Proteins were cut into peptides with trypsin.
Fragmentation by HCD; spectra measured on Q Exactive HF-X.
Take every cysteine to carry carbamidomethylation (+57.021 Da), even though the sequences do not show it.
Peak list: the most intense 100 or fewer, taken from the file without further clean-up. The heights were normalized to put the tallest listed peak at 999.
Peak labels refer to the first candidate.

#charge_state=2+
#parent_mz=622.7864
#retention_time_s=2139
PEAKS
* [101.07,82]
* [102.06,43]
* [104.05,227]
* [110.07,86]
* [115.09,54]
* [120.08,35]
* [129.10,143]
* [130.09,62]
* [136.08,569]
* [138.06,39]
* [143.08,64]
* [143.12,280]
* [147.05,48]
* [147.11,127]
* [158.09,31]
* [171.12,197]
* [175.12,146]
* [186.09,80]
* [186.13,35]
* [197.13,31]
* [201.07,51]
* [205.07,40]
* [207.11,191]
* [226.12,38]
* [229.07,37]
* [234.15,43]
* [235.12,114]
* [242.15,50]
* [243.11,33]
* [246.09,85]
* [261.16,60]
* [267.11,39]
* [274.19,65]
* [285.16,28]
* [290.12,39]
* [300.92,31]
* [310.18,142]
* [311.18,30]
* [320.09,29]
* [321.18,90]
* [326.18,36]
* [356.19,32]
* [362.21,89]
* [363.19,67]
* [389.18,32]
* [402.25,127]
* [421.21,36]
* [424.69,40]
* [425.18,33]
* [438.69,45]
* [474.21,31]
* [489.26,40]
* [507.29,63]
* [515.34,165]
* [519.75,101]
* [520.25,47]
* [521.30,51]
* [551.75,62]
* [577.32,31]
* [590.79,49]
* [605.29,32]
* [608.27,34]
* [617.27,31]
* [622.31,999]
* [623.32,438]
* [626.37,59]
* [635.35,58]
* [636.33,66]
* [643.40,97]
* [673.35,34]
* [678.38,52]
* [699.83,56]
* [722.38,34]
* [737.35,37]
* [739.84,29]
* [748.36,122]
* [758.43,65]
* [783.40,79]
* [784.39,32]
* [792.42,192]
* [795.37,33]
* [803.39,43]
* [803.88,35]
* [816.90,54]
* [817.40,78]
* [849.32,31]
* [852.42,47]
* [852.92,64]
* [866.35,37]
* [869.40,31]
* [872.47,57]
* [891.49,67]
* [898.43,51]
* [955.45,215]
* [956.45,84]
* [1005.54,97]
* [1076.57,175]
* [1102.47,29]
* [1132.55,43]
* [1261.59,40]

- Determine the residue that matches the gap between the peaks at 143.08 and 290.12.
  Difference 147.04, in line with methionine (M) with oxidation (residue mass 147.04).

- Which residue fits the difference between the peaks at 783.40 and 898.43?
  gap=115.03; residue=aspartate (D); residue mass=115.03

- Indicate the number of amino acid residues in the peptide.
  The peptide has 12 residues.

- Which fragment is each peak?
  - imm(M), 104.05
- y(9), 955.45
- y(1)-18, 129.10
- y(1), 147.11
- y(10)-64(2+), 519.75
- y(3), 321.18
- y(9) iso1, 956.45
- y(7), 783.40
- y(6), 636.33
- b(2), 143.08
- y(1)-17, 130.09
- y(10)(2+), 551.75
- a(2), 115.09
- y(8), 898.43
- y(5), 521.30
- precursor-64(2+), 590.79
- y(10)-64(2+) iso1, 520.25
- y(2), 234.15
- b(3), 290.12
- b(3)-64, 226.12
- imm(F), 120.08

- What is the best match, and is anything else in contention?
  AAM(+15.99)GDFDSLSSK
ID confidence: confident, 99%
Probable second peptide in the scan: MNQPHEEMNDQLQVR, charge 3, m/z 623.63; its peaks: y(1) 175.12, b(2) 246.09, y(2) 274.19, y(3) 402.25, y(4) 515.34, b(5) 608.27, y(5) 643.40, y(6) 758.43, b(7) 866.35, y(7) 872.47, y(9) 1132.55, y(10) 1261.59